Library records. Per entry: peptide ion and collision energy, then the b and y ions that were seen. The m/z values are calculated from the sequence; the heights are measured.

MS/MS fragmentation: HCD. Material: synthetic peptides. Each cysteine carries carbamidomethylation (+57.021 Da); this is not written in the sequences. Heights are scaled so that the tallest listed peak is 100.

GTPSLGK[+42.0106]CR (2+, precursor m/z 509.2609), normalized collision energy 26
- 159.08,3 [b2]
- 430.23,100 [y7^2]
- 505.26,1 [y3]
- 562.28,14 [y4]
- 675.36,8 [y5]
- 762.39,9 [y6]
- 859.45,11 [y7]

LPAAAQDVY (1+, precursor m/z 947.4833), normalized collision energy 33
- 182.08,9 [y1]
- 211.14,32 [b2]
- 281.15,5 [y2]
- 282.18,52 [b3]
- 353.22,65 [b4]
- 396.18,1 [y3]
- 424.26,54 [b5]
- 524.24,6 [y4]
- 552.31,32 [b6]
- 595.27,1 [y5]
- 666.31,1 [y6]
- 667.34,100 [b7]
- 766.41,17 [b8]
- 834.40,14 [y8]

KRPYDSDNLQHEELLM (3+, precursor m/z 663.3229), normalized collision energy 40
- 150.06,100 [y1]
- 263.14,22 [y2]
- 285.20,18 [b2]
- 330.68,3 [b5^2]
- 431.71,3 [b7^2]
- 488.73,8 [b8^2]
- 545.27,9 [b9^2]
- 609.30,12 [b10^2]
- 660.35,25 [b5]
- 677.83,37 [b11^2]
- 742.35,36 [b12^2]
- 747.38,2 [b6]
- 806.87,38 [b13^2]
- 862.41,20 [b7]
- 863.41,12 [b14^2]
- 976.45,17 [b8]
- 1089.53,15 [b9]
- 1217.59,36 [b10]

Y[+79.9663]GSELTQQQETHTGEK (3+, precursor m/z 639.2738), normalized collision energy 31
- 147.11,12 [y1]
- 276.16,3 [y2]
- 286.15,1 [y5^2]
- 301.06,47 [b2]
- 333.18,18 [y3]
- 336.67,5 [y6^2]
- 388.09,36 [b3]
- 401.19,3 [y7^2]
- 434.22,26 [y4]
- 465.22,3 [y8^2]
- 517.13,8 [b4]
- 529.25,10 [y9^2]
- 571.28,18 [y5]
- 593.28,17 [y10^2]
- 630.22,4 [b5]
- 643.80,100 [y11^2]
- 672.33,28 [y6]
- 700.34,65 [y12^2]
- 731.26,3 [b6]
- 764.87,29 [y13^2]
- 801.37,36 [y7]
- 808.38,33 [y14^2]
- 836.89,34 [y15^2]
- 859.32,1 [b7]
- 929.43,31 [y8]
- 1057.49,31 [y9]
- 1185.55,10 [y10]
- 1286.60,10 [y11]

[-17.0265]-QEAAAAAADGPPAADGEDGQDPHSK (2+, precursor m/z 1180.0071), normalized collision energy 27
- 234.14,6 [y2]
- 312.12,7 [b3]
- 371.20,5 [y3]
- 383.16,38 [b4]
- 454.19,78 [b5]
- 468.26,86 [y4]
- 525.23,100 [b6]
- 583.28,10 [y5]
- 596.27,69 [b7]
- 667.30,24 [b8]
- 760.83,53 [y15^2]
- 768.36,30 [y7]
- 782.33,3 [b9]
- 789.34,43 [y16^2]
- 839.35,10 [b10]
- 846.86,10 [y17^2]
- 882.38,19 [y18^2]
- 883.39,12 [y8]
- 917.90,17 [y19^2]
- 953.41,19 [y20^2]
- 988.93,12 [y21^2]
- 1024.45,9 [y22^2]
- 1059.97,4 [y23^2]
- 1069.45,34 [y10]
- 1104.50,2 [b13]
- 1184.48,22 [y11]
- 1255.52,22 [y12]
- 1326.56,4 [y13]
- 1423.61,16 [y14]
- 1520.66,30 [y15]
- 1577.68,39 [y16]
- 1692.71,19 [y17]
- 1763.75,15 [y18]
- 1834.78,6 [y19]

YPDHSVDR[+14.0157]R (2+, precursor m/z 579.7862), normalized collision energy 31
- 175.12,8 [y1]
- 261.12,2 [b2]
- 345.24,22 [y2]
- 376.15,1 [b3]
- 392.21,100 [y6^2]
- 449.73,21 [y7^2]
- 498.25,16 [y8^2]
- 513.21,2 [b4]
- 600.24,1 [b5]
- 646.36,2 [y5]
- 814.34,17 [b7]
- 984.45,4 [b8]

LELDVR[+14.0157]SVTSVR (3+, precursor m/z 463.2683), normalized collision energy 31
- 175.12,7 [y1]
- 243.13,15 [b2]
- 361.22,1 [y3]
- 409.75,1 [y7^2]
- 459.28,100 [y8^2]
- 462.27,3 [y4]
- 516.79,18 [y9^2]
- 561.34,1 [y5]
- 573.34,80 [y10^2]
- 637.86,70 [y11^2]
- 648.37,5 [y6]

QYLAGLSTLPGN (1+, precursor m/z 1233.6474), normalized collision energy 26
- 287.14,100 [y3]
- 400.22,24 [y4]
- 405.21,29 [b3]
- 533.27,22 [b5]
- 646.36,65 [b6]
- 733.39,25 [b7]
- 834.44,63 [b8]
- 947.52,55 [b9]

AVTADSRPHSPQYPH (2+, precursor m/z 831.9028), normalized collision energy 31
- 156.08,26 [y1]
- 171.11,5 [b2]
- 253.13,100 [y2]
- 272.16,6 [b3]
- 416.19,13 [y3]
- 511.75,3 [b10^2]
- 603.29,23 [y10^2]
- 624.31,18 [b12^2]
- 641.30,15 [y5]
- 701.36,13 [b7]
- 705.84,15 [b13^2]
- 728.34,8 [y6]
- 754.37,7 [b14^2]
- 935.47,8 [b9]
- 962.45,4 [y8]
- 1022.50,17 [b10]
- 1247.61,19 [b12]
- 1410.68,42 [b13]